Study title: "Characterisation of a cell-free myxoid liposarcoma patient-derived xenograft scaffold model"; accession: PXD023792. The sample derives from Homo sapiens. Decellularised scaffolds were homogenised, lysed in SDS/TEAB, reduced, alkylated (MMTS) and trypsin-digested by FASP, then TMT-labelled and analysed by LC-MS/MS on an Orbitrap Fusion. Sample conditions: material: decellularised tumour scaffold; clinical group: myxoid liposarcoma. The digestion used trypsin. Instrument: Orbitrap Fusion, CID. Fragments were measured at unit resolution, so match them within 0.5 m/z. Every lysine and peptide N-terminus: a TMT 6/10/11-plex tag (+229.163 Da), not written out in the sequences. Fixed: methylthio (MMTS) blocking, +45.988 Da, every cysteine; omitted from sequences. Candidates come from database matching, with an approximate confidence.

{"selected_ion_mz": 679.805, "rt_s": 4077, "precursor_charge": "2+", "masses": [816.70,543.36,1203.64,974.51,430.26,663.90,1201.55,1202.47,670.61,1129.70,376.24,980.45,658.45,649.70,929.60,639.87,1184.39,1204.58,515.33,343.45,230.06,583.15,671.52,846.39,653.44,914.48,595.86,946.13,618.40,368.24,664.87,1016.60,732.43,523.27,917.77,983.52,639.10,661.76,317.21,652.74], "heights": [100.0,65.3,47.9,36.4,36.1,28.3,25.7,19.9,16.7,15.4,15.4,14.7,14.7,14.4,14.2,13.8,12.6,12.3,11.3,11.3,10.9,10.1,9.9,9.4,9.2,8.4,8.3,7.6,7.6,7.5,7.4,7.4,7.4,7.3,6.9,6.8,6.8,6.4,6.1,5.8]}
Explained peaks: y8 at 980.45, b3 at 583.15, b4 at 732.43, b5 at 846.39, b6 at 974.51, b8 at 1184.39, y3-NH3 at 368.24, precursor-H2O^2+ at 670.61
Suggested sequence: CGFCNQPIR (90%)
Mods: only the fixed ones; Elemental formula: C53[13C]4H92N15[15N]O14S4; Share of listed intensity explained: 17%; Bonds covered: 6 of 8; Taxon: Homo sapiens; Stretches of unproven order: G2-F3, P7-I8